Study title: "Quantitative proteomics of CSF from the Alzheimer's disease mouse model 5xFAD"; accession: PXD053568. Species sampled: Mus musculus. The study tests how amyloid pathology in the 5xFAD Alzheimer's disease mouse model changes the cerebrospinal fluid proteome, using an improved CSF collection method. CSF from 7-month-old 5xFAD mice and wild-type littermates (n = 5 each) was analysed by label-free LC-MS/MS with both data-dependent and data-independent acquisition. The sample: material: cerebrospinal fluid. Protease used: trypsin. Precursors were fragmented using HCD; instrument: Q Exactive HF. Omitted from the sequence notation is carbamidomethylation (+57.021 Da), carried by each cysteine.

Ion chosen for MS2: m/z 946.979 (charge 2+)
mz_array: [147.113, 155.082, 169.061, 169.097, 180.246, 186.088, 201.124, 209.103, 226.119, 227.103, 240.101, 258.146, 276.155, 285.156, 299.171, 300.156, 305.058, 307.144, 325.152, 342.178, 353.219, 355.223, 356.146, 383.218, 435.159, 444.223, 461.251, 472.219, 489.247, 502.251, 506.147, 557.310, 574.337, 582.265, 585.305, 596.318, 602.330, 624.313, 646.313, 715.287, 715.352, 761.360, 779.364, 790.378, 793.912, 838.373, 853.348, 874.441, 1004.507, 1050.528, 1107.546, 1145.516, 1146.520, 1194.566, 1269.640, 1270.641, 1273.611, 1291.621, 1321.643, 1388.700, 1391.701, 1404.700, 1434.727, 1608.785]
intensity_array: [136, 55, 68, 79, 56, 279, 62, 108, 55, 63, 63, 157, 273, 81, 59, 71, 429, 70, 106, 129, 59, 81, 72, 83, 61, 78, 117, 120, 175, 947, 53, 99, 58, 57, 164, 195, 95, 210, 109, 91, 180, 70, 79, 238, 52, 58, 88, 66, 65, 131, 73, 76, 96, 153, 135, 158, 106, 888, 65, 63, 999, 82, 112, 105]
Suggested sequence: ANVGFLPPFPTLDPEEK plus a sodium ion in place of a proton (+21.982 Da), site not determined (good, 90%)
Species: Mus musculus
Observed mass: 1891.943 Da
What each peak is:
mz,ion
1391.701,b13
502.251,y4
1291.621,y11
186.088,b2
276.155,y2
489.247,b5
585.305,b6-17
258.146,y2-18
1194.566,y10
147.113,y1
342.178,b4
472.219,b5-17
461.251,a5
646.313,y11(2+)
325.152,b4-17
1273.611,y11-18
1608.785,y14
602.330,b6
1404.700,y12
285.156,b3
356.146,int(PEE)
169.061,b2-17
227.103,int(PE)
574.337,a6